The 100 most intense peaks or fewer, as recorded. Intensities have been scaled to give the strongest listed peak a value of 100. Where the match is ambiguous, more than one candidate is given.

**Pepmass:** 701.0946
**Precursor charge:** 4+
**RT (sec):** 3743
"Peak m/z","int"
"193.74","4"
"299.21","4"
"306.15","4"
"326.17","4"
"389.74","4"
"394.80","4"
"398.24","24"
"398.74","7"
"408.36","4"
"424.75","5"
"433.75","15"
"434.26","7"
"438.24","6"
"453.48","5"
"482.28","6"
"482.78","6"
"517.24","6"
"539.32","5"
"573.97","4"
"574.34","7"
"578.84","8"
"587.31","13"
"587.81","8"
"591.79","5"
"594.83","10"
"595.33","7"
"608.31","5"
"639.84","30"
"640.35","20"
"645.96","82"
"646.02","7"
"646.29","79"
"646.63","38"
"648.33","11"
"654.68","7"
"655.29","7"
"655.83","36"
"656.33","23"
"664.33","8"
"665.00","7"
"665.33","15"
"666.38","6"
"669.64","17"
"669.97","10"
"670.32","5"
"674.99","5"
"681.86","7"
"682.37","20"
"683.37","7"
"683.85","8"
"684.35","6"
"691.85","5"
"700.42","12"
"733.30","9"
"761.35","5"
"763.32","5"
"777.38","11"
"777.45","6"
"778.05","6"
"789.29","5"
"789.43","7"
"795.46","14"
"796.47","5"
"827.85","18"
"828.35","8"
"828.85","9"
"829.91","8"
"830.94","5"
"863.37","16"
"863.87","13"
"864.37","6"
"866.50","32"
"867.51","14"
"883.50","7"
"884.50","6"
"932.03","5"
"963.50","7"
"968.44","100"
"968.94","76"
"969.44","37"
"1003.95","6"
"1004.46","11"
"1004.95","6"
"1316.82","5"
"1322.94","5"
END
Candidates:
#1 QELTPLLAPLAEESANETGM[+15.9949]GNKEDK 0.90
PTMs: oxidation on M20
Calculated monoisotopic mass: 2800.3437 Da
Explained intensity: 57%
Bonds covered: 8 of 25
Precursor neutral mass: 2800.349 Da
Marked peaks: y18^2 968.44; y18^3 645.96; y18^3+i 646.29; y18^2+i 968.94; y18^3+2i 646.63; y18^2+2i 969.44; b8 866.50; b6 682.37; y15^2 827.85; y19^3 669.64; y16^2 863.37; b8+i 867.51; b7 795.46; y16^2+i 863.87; y19^2+i 1004.46; y22^3 777.38; y19^3+i 669.97; y15^2+2i 828.85; y15^2+i 828.35; b6+i 683.37; y12^2 655.29; y16^2+2i 864.37; y19^2+2i 1004.95; y19^2 1003.95; b7-H2O 777.45; y14^2 763.32; b7+i 796.47

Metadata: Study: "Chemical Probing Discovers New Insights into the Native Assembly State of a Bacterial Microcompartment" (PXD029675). This one is from Salmonella enterica subsp. enterica serovar Typhimurium str. LT2. Microcompartments cross-linked with DSSO (1 h, room temperature), quenched with DTT, S-Trap trypsin digestion; Orbitrap Fusion Lumos with ETD, MS2 or MS2-MS3 acquisition for cross-link identification. The proteins underwent trypsin digestion. Fragment spectra were generated by CID and measured on Orbitrap Fusion Lumos.